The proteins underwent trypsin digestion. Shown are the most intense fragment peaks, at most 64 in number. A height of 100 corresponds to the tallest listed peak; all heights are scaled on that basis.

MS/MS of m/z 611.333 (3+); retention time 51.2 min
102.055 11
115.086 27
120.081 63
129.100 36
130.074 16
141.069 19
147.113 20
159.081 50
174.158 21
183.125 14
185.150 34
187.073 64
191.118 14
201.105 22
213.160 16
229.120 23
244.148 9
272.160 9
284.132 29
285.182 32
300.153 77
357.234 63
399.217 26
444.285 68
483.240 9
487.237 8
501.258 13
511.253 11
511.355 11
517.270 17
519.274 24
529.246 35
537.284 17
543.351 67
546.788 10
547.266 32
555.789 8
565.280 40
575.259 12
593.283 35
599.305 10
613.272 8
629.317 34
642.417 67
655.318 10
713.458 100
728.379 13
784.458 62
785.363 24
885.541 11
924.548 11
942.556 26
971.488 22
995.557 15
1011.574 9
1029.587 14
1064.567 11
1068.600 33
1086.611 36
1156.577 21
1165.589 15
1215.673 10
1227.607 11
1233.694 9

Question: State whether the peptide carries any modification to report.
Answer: No reportable modification.

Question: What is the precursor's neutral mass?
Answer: 1830.977 Da. Working: subtract the proton mass 1.00728 from the m/z, then multiply by 3.

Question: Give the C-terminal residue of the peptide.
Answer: Lysine, K.

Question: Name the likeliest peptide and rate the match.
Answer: GELVEAFGSGTAAVVSPIK, probability 99%

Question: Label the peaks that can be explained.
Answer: immonium E = 102.055 | immonium F = 120.081 | y1 = 147.113 | b2 = 187.073 | internal LV = 213.160 | internal VE = 229.120 | a3 = 272.160 | b3 = 300.153 | y7 2+ = 357.234 | b4 = 399.217 | y4 = 444.285 | y5 = 543.351 | b6 = 599.305 | y6 = 642.417 | y7 = 713.458 | y9 = 885.541 | y10-H2O = 924.548 | y10 = 942.556 | y11-H2O = 1011.574 | y11 = 1029.587 | y12-H2O = 1068.600 | y12 = 1086.611 | y13-H2O = 1215.673 | y13 = 1233.694
Likely also present: AANDSFAANWGVMVSHR, 3+, precursor 611.62. Ions: y5 = 629.317 | y8 = 971.488 | y10 = 1156.577 | y11 = 1227.607